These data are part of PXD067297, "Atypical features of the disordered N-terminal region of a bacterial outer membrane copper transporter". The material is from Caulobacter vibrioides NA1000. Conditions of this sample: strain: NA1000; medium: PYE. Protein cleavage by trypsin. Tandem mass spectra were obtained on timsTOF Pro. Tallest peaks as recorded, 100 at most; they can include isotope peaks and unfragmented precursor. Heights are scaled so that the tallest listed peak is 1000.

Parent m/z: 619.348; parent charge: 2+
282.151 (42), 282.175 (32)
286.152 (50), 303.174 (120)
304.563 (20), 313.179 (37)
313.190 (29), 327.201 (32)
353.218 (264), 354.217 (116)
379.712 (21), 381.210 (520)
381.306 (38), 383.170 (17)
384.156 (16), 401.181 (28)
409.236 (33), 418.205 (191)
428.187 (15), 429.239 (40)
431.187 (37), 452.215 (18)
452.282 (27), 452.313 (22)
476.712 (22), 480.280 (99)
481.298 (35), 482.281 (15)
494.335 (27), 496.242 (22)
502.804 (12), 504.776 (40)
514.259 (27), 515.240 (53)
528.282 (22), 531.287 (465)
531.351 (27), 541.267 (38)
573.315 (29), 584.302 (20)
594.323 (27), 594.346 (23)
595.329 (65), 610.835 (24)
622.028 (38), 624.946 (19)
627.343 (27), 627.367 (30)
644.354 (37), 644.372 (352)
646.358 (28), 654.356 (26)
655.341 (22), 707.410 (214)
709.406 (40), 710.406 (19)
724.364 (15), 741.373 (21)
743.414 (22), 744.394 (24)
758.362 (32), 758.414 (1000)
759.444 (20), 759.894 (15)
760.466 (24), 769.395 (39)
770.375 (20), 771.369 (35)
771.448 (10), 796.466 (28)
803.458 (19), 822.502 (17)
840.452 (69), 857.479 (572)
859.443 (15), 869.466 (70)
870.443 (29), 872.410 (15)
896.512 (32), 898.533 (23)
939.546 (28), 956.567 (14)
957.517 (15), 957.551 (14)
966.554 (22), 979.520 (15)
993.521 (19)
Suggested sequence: (pyro)-QGLVVNLIDQR
Estimated confidence: 0.99
Modified residues: cyclisation to pyroglutamate on the N-terminus | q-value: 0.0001 | Precursor neutral mass: 1236.681 Da
What each peak is:
303.17 y2
418.21 y3
531.29 y4
644.37 y5
758.41 y6
379.71 y6++
857.48 y7
429.24 y7++
956.57 y8
381.21 b4
480.28 b5
594.32 b6
707.41 b7
286.15 y2-NH3
401.18 y3-NH3
514.26 y4-NH3
627.34 y5-NH3
741.37 y6-NH3
840.45 y7-NH3
803.46 b8-NH3
353.22 a4
452.28 a5
610.84 precursor-NH3++
327.20 int VNL